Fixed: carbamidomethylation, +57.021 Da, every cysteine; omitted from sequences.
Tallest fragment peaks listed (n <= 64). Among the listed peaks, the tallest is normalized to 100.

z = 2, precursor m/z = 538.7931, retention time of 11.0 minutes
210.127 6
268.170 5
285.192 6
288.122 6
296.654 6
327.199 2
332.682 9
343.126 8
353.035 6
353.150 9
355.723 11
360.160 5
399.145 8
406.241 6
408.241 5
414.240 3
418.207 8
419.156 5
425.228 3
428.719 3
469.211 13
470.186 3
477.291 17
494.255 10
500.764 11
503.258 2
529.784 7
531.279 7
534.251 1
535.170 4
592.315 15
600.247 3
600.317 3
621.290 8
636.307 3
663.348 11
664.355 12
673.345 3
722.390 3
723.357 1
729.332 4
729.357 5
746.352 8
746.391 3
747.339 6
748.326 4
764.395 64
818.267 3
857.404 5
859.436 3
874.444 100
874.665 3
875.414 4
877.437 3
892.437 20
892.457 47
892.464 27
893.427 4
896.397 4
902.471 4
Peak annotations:
406.24,y3
477.29,y4
592.32,y5
296.65,y5++
663.35,y6
764.40,y7
892.46,y8
414.24,b4
746.39,y7-H2O
874.44,y8-H2O
875.41,y8-NH3
285.19,a3
529.78,parent-H2O++
ID: AIQTADAMKK
Match confidence: 99%
Modified residues: none
Formula: C45H81N13O15S
Theoretical neutral mass: 1075.5696 Da
Precursor mass error: +1.9 ppm
Intensity explained: 50%
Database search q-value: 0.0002
Protein: Urease subunit alpha 2 (ureC2, Q57CE8)
Protein positions: 380-389
Residues whose order the peaks leave open: A1-I2, M8-K10

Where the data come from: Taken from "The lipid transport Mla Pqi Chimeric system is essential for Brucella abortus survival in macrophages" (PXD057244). Sampled organism(s): Brucella abortus. The digesting enzyme was trypsin. Data acquired on timsTOF Pro.